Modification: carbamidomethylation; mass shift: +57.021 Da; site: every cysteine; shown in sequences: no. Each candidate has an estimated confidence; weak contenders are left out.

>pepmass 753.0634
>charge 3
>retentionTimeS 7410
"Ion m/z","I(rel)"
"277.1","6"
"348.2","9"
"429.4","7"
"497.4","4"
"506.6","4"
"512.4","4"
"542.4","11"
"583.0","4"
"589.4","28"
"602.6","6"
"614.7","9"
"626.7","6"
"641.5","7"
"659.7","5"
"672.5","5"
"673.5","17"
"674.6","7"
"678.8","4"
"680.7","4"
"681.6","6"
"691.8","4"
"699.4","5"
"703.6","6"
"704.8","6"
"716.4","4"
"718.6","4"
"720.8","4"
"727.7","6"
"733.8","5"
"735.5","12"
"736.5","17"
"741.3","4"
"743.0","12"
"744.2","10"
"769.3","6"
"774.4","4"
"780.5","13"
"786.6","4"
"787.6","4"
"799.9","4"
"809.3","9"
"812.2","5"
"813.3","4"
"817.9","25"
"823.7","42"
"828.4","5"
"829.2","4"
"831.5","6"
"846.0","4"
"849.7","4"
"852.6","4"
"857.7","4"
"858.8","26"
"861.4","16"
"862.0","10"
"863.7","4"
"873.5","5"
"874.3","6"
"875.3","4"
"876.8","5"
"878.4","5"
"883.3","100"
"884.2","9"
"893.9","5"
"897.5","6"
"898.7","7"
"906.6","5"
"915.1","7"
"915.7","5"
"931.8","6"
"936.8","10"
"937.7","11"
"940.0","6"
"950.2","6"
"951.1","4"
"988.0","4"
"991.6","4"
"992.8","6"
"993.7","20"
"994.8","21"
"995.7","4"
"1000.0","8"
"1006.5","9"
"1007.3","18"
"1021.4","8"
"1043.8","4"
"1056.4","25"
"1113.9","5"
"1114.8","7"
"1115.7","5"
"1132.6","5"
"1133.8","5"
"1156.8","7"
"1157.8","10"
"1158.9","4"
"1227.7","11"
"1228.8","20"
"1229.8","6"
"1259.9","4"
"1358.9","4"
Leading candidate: MIIAIVQDQDSQELADQLVK (prob. 99%)
Elemental formula: C97H165N25O34S | Calculated monoisotopic mass: 2256.1671 Da | Precursor mass error: +0.5 ppm | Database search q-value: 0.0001 | Residues the ladder does not order: M1-I2, I3-A4, Q7-E13, A15-L18
Identified fragments: 429.4 -> b4, 542.4 -> b5, 641.5 -> b6, 673.5 -> y6, 674.6 -> y6 isotope, 736.5 -> b13++, 786.6 -> y7, 809.3 -> y14++, 858.8 -> y15++, 897.5 -> y8-H2O, 915.1 -> y16++, 1006.5 -> b18++, 1007.3 -> y18++, 1056.4 -> b19++

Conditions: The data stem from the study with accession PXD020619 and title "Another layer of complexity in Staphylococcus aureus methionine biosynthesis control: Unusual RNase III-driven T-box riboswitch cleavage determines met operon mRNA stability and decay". Sample source (organism): Staphylococcus aureus subsp. aureus str. Newman. Peptides were generated by digestion with trypsin. For these spectra the fragmentation method was CID. Fragment masses are of low resolution, good to about 0.5 m/z.